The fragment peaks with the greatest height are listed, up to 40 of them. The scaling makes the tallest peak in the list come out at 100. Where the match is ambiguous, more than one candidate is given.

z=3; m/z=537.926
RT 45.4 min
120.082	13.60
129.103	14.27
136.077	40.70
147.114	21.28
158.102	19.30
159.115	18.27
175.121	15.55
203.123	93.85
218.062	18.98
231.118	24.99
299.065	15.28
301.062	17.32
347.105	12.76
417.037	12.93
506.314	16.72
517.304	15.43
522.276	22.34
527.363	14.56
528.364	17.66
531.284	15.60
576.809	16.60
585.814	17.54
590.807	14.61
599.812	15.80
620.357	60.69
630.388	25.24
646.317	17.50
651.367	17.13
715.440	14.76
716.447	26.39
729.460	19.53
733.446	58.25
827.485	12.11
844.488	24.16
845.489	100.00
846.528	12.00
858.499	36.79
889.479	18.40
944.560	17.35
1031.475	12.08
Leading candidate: ASYFIC(+57.02)HDQETIK
Probability correct: 60%
Next best: something else 40%
Interpreted peaks: 136.077 is imm Y | 147.114 is y1 | 129.103 is y1-H2O | 120.082 is imm F

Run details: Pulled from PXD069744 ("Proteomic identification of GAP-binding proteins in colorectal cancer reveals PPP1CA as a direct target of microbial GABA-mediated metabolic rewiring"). The sample was prepared from Homo sapiens. Sample conditions: strain: RKO; material: cell lysate; health: colorectal cancer; treatment: vehicle (DMSO). The proteins underwent trypsin digestion. Recorded with HCD fragmentation (instrument: Orbitrap Fusion Lumos).